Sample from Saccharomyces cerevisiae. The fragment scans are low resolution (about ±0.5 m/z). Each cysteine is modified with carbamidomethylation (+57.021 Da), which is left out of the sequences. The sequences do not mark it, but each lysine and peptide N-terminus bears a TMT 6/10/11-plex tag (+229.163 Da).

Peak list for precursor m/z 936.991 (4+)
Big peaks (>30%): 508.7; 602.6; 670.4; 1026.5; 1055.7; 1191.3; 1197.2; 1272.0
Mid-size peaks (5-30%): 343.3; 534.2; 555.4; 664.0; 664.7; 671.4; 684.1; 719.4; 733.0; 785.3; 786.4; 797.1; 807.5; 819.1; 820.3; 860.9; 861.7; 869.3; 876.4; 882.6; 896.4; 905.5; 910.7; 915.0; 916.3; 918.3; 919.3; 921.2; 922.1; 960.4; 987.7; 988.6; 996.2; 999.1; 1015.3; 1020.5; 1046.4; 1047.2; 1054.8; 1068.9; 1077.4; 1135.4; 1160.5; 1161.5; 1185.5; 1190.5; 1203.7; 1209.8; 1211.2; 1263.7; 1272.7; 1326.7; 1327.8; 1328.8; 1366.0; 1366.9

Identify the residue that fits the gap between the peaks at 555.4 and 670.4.
Peak-to-peak difference 115.0; matches aspartate (D), residue mass 115.0.

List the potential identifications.
1. LLVDDRFDYPEQNCNPNVPVDQEKILR [99%]

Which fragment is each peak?
y(6)^2+: 508.7
y(9): 1326.7
y(9)^2+: 664.0
y(12)^2+: 819.1
y(13)^2+: 876.4
y(16)^2+: 1077.4
y(18)^2+: 1190.5
y(19)^2+: 1272.0
y(22)^3+: 987.7
b(1): 343.3
b(3): 555.4
b(4): 670.4
b(5): 785.3
b(8): 1203.7
b(8)^2+: 602.6
b(9)^2+: 684.1
b(11)^2+: 797.1
b(12)^2+: 860.9
b(13)^2+: 918.3
b(15)^2+: 1054.8
b(17)^2+: 1160.5
b(21)^2+: 1366.0
b(26)^3+: 1191.3
b(4) 13C: 671.4
b(5) 13C: 786.4
y(9) 13C: 1327.8

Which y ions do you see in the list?
y6, y9, y12, y13, y16, y18, y19 and y22.

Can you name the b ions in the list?
b1, b3, b4, b5, b8, b9, b11, b12, b13, b15, b17, b21 and b26.